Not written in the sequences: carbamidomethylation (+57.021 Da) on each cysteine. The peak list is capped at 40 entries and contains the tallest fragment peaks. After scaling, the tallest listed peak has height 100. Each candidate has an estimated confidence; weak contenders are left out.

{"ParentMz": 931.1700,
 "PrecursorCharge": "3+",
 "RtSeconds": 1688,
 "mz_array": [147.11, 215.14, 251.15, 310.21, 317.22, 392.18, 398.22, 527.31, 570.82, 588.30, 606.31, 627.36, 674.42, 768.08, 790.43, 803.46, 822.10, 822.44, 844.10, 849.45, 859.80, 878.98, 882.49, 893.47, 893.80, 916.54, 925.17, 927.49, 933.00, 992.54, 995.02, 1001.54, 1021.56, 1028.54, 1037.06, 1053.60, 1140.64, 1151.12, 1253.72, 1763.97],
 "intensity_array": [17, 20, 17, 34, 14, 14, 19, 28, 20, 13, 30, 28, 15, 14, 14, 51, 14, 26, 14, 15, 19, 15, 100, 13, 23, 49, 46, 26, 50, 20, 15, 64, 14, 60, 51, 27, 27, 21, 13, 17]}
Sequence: LTLYDIAHTPGVAADLSHIETKAAVKG
How sure: 0.99
Modifications: none
Intensity explained: 89%
Bonds covered: 15 of 26
Source protein: Malate dehydrogenase, mitochondrial (MDH2, P40926)
Interpreted peaks:
  882.49 y18^2
  1001.54 y20^2
  1028.54 b9
  1037.06 y21^2
  803.46 y8
  933.00 y19^2
  916.54 y9
  925.17 precursor-H2O^3
  310.21 b3-H2O
  606.31 b5
  627.36 y12^2
  527.31 y10^2
  1053.60 y10
  1140.64 y11
  927.49 b8
  822.44 y24^3 isotope
  893.80 y26^3 isotope
  1151.12 y23^2
  992.54 y20-H2O^2
  570.82 y11^2
  215.14 b2
  859.80 y25^3
  1763.97 y18
  251.15 int(HI)
  674.42 y7
  995.02 b19^2
  392.18 int(LYD)
  790.43 b7
  822.10 y24^3
  1253.72 y12
  893.47 y26^3
  588.30 b5-H2O

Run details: Sample: Homo sapiens. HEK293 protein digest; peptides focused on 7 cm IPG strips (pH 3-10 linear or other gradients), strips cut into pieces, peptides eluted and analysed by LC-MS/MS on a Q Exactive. Experimental condition: run type: fraction series; strain: HEK293; material: cells; fraction: 14. Fragmented using HCD.